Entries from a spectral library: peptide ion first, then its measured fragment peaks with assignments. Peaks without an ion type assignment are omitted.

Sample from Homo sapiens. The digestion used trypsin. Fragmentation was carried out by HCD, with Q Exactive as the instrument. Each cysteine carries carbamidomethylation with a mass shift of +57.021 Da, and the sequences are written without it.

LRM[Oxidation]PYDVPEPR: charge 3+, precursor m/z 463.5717
102.06: 22 "imm(E)" | 136.08: 7 "imm(Y)" | 175.12: 17 "y1" | 199.11: 16 "PE-CO internal" | 209.09: 6 "PE-H2O internal" | 209.12: 7 "b3++" |
227.10: 17 "PE internal" | 249.64: 31 "y4++" | 253.17: 8 "b2-NH3" | 255.14: 14 "y2-NH3" | 270.19: 7 "b2" | 272.17: 79 "y2" |
376.15: 6 "PYD internal" | 396.69: 8 "b6++" | 401.21: 7 "y3" | 417.23: 22 "b3" | 498.27: 100 "y4" | 597.34: 11 "y5" |
649.35: 5 "a5" | 677.34: 6 "b5" | 712.36: 14 "y6" | 728.37: 54 "b6-CH4SO" | 792.37: 54 "b6" | 827.44: 5 "b7-CH4SO"
Estimated probability: 99%

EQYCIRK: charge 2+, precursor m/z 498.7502
101.07: 3 "imm(Q)" | 102.06: 31 "a1" | 129.10: 50 "y1-H2O" | 130.09: 15 "y1-NH3" | 133.04: 11 "imm(C(cam))" | 136.08: 62 "imm(Y)" |
147.11: 18 "y1" | 240.10: 37 "b2-H2O" | 241.08: 9 "b2-NH3" | 258.11: 12 "b2" | 286.19: 4 "y2-NH3" | 288.67: 5 "y4++" |
303.21: 20 "y2" | 370.20: 22 "y5++" | 403.16: 5 "b3-H2O" | 416.30: 26 "y3" | 425.71: 18 "y6-NH3++" | 434.23: 3 "y6++" |
489.74: 57 "prec-H2O++" | 559.30: 3 "y4-NH3" | 576.33: 69 "y4" | 593.29: 3 "YCIR internal" | 722.37: 4 "y5-NH3" | 739.39: 100 "y5" |
832.38: 3 "b6-H2O" | 850.42: 4 "y6-NH3" | 867.45: 4 "y6"
Estimated probability: 99%

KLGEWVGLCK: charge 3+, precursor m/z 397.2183
129.10: 28 "y1-H2O" | 130.09: 5 "y1-NH3" | 133.04: 25 "imm(C(cam))" | 143.12: 10 "LG-CO internal" | 147.11: 11 "y1" | 159.09: 28 "imm(W)" |
171.11: 6 "LG internal" | 187.07: 3 "GE internal" | 242.19: 2 "b2" | 289.13: 9 "y2-H2O" | 290.12: 7 "y2-NH3" | 300.16: 4 "LGE internal" |
307.14: 56 "y2" | 307.67: 3 "b5++" | 331.14: 9 "GLC internal" | 355.14: 3 "GEW-H2O internal" | 373.15: 8 "GEW internal" | 400.25: 3 "a4" |
410.24: 4 "b4-H2O" | 420.23: 8 "y3" | 428.25: 12 "b4" | 477.25: 100 "y4" | 486.23: 5 "LGEW internal" | 576.32: 13 "y5" |
586.33: 15 "a5" | 596.32: 11 "b5-H2O" | 614.33: 37 "b5"
Estimated probability: 99%

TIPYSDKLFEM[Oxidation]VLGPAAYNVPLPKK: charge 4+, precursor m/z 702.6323
120.08: 21 "imm(F)" | 129.10: 13 "y1-H2O" | 136.08: 43 "imm(Y)" | 147.11: 6 "y1" | 155.08: 5 "GP internal" | 169.10: 5 "PA internal" |
187.14: 100 "a2" | 211.14: 5 "IP internal" | 215.14: 18 "b2" | 219.12: 5 "M[Oxidation]V-CO internal" | 226.12: 6 "GPA internal" | 226.15: 20 "PK internal" |
233.13: 16 "PY-CO internal" | 240.13: 5 "PAA internal" | 247.11: 4 "M[Oxidation]V internal" | 261.12: 9 "PY internal" | 278.11: 8 "YN internal" | 291.70: 4 "y5++" |
297.16: 4 "GPAA internal" | 372.26: 40 "y3" | 463.18: 4 "PYSD internal" | 582.40: 63 "y5" | 591.28: 4 "PYSDK internal" | 599.35: 10 "y11++" |
627.86: 8 "y12++" | 681.46: 8 "y6" | 684.41: 5 "y13++" | 795.51: 16 "y7" | 958.57: 12 "y8" | 1029.61: 10 "y9" |
1100.65: 5 "y10" | 1197.70: 14 "y11" | 1254.72: 23 "y12" | 1367.81: 5 "y13"
Estimated probability: 99%

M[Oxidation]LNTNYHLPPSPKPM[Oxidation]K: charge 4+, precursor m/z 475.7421
110.07: 74 "imm(H)" | 129.10: 70 "y1-H2O" | 130.09: 16 "y1-NH3" | 136.08: 33 "imm(Y)" | 147.11: 25 "y1" | 185.09: 10 "PS internal" |
195.11: 12 "PP internal" | 216.10: 13 "NT internal" | 223.15: 16 "HL-CO internal" | 226.15: 20 "PK internal" | 233.13: 50 "a2" | 251.15: 22 "HL internal" |
261.13: 9 "b2" | 264.13: 11 "PPS-H2O internal" | 282.15: 18 "PPS internal" | 308.68: 23 "y5++" | 327.20: 25 "y3-CH4SO" | 391.20: 74 "y3" |
417.25: 26 "y8-CH4SO++" | 440.24: 10 "y8-H2O++" | 440.74: 10 "y8-H2O++ M+1" | 445.70: 11 "b7++" | 449.25: 100 "y8++" | 459.74: 27 "prec-CH4SO++++" |
459.99: 27 "prec-CH4SO++++ M+1" | 502.23: 10 "b8++" | 552.35: 14 "y5-CH4SO" | 616.35: 45 "y5" | 689.32: 30 "b6-CH4SO" | 703.38: 12 "y6" |
736.43: 14 "y7-CH4SO" | 753.33: 21 "b6" | 800.43: 41 "y7" | 833.48: 23 "y8-CH4SO" | 897.48: 48 "y8" | 939.47: 11 "b8-CH4SO"
Estimated probability: 99%